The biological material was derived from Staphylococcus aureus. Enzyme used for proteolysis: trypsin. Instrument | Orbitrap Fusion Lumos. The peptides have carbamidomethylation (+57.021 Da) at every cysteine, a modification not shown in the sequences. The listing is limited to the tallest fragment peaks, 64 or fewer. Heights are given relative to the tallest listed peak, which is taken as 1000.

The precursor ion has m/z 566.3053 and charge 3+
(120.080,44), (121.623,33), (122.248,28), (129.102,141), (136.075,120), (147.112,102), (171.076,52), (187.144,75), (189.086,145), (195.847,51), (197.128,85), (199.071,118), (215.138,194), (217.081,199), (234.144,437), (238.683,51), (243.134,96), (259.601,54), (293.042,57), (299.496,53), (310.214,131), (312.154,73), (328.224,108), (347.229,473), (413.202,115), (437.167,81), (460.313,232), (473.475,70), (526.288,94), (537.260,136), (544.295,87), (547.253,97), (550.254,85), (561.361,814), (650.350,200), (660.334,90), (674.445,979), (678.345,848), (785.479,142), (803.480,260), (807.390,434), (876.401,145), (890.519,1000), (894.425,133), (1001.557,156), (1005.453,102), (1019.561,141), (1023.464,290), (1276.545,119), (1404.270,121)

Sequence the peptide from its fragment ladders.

Charge 3+ and m/z 566.3053 put the neutral mass of the precursor at 1695.894 Da.

y series, read from the C-terminus, beginning at water plus a proton (19.018):
y1 147.112: +128.094 = K
y2 234.144: +87.032 = S
y3 347.229: +113.085 = L/I
y4 460.313: +113.084 = L/I
y5 561.361: +101.048 = T
y6 674.445: +113.084 = L/I
y7 803.480: +129.035 = E
y8 890.519: +87.039 = S
y9 1019.561: +129.042 = E
What remains between the final y ion and the whole peptide (MH+)? 677.34 = a gap that this step does not resolve

Stepping through the b ions from the N-terminus, beginning from a proton (1.007):
b? 678.345: +677.338 = a gap that this step does not resolve
b? 807.390: +129.045 = E
b? 894.425: +87.035 = S
b? 1023.464: +129.039 = E

Putting the steps together: {677.338}ESELTLLSK. This is not a full sequence. Each L may be isoleucine.

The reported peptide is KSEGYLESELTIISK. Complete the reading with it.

KSEGYL accounts for the 677.338 gap (calc. 677.338).
Whole peptide: calculated 1695.893 Da, measured 1695.894.

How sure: 99%
Peak assignments:
ion	m/z
y1-H2O	129.102
Y immonium	136.075
y1	147.112
int. LT-CO	187.144
int. SE-CO	189.086
int. LT-H2O	197.128
int. SE-H2O	199.071
int. LT	215.138
int. SE	217.081
y2	234.144
int. LE	243.134
int. LTI-H2O	310.214
int. LTI	328.224
y3	347.229
int. SEGY	437.167
y4	460.313
b5-H2O	547.253
y5	561.361
a6	650.350
b6-H2O	660.334
y6	674.445
b6	678.345
y7-H2O	785.479
y7	803.480
b7	807.390
b8-H2O	876.401
y8	890.519
b8	894.425
y9-H2O	1001.557
b9-H2O	1005.453
y9	1019.561
b9	1023.464